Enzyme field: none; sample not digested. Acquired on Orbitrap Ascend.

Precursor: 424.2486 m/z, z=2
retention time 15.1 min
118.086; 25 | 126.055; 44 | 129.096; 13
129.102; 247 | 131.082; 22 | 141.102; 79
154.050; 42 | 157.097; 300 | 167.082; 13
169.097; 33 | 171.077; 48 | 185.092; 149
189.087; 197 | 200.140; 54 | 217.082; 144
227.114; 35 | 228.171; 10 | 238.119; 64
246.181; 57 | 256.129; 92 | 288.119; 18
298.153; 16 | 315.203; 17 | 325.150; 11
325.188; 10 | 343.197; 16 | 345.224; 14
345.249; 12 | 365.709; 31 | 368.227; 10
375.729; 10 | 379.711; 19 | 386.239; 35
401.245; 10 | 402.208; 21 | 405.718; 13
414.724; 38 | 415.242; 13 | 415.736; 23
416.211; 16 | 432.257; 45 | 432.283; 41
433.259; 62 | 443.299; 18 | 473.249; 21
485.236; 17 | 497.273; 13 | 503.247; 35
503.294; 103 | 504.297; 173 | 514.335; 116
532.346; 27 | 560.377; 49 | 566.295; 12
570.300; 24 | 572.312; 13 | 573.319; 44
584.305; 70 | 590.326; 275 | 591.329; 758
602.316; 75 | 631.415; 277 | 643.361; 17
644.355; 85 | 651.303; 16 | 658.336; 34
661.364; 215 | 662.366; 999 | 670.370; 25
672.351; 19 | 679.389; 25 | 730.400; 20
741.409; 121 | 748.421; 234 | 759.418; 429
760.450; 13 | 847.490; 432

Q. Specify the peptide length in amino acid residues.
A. The peptide has 8 residues.

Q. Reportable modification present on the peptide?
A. No reportable modification.

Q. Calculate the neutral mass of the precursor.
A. The calculation (m/z − 1.00728) × 2 returns 846.483 Da.

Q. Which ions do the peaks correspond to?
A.
y1 +V 118.086
y2 +K 246.181
y3 +V 345.249
y4 +S 432.283
y5 +K 560.377
y6 +A 631.415
y7 +E 760.450
b2 +SE 217.082
b3 +A 288.119
b4 +K 416.211
b5 +S 503.247
b6 +V 602.316
b7²⁺ +K 365.709
y2-H2O 228.171
b5-H2O 485.236
b6-H2O 584.305
a2 189.087
precursor-H2O²⁺ 415.242
precursor-NH3²⁺ 415.736
precursor 847.490

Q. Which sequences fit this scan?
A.
1. SEAKSVKV | 99%
Further peaks fit a co-eluting peptide: SPASASRVA [z=2] - b2 185.092, b3 256.129, y3 345.224, y4 432.257, y5 503.294, y6 590.326, y7 661.364